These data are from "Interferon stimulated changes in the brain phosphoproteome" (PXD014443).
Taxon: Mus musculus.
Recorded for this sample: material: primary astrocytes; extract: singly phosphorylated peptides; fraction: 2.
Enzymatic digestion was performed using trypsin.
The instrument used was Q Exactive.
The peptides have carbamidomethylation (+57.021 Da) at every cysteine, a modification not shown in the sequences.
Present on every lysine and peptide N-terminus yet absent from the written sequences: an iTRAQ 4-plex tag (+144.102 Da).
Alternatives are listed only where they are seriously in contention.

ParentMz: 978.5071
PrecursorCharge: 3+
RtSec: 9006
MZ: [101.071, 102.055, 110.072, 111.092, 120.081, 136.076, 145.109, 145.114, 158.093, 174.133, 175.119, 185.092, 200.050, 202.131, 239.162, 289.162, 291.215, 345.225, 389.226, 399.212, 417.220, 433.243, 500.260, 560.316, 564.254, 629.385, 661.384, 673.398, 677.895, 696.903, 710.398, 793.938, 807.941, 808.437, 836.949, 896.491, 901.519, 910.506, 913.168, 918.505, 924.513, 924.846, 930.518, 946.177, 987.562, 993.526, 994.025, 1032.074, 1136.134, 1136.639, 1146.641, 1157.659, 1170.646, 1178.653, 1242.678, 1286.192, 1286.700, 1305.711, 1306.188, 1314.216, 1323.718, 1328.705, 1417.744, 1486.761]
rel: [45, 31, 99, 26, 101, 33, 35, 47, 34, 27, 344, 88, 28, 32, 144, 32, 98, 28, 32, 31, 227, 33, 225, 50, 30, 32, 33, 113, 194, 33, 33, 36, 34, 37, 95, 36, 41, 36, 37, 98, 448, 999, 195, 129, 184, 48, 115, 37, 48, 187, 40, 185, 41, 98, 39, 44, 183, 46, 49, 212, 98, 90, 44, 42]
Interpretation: GSQM[Oxidation]PLKRFS[Phospho]MEGISNILQSGIR (confidence 99%)
Mods: oxidation on M4 and phosphorylation on S10
Molecular formula: C117[13C]6H210N35[15N]2O39PS2
Calculated mass: 2932.4908 Da
Error: +3.0 ppm
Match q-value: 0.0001
Protein match: Fasciculation and elongation protein zeta-1 (Fez1, Q8K0X8)
Organism: Mus musculus
Residues whose order the peaks leave open: P5-S10, G13-I14, S15-I17, Q19-S20, G21-I22
Fragment annotation:
101.071 → immonium Q
102.055 → immonium E
120.081 → immonium F
145.109 → tag ion
158.093 → y1-NH3
174.133 → a1
175.119 → y1
202.131 → b1
289.162 → b2
345.225 → y3
389.226 → a3
399.212 → b3-H2O
417.220 → b3
500.260 → b4-CH4SO
560.316 → y5
564.254 → b4
673.398 → y6
710.398 → b6-CH4SO
987.562 → y9
1136.639 → y19-H3PO4++
1157.659 → y11
1286.700 → y12
1417.744 → y13
1486.761 → y14-H3PO4